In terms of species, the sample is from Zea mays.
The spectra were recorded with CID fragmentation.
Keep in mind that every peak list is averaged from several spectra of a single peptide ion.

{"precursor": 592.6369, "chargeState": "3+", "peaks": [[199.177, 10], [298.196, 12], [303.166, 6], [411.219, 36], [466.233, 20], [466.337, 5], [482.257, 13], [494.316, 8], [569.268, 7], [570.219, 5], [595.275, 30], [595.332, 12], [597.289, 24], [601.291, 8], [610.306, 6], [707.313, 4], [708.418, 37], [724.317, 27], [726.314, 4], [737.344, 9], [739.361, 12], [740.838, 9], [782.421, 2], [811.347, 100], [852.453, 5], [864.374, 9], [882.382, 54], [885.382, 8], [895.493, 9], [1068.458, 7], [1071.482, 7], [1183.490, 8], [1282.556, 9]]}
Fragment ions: 466.233 -> y4; 595.275 -> y5 +E; 724.317 -> y6 +E; 811.347 -> y7 +S; 882.382 -> y8 +A; 1068.458 -> y9 +W; 1183.490 -> y10 +D; 1282.556 -> y11 +V; 708.418 -> b7; 864.374 -> y8-H2O; 199.177 -> a2; 411.219 -> internal-PVVD; 597.289 -> internal-PVVDW
Proposed sequence: LIAPVVDWASEEYAGR (prob. 99%)
Chemical formula: C81H122N20O25
Explained intensity: 72%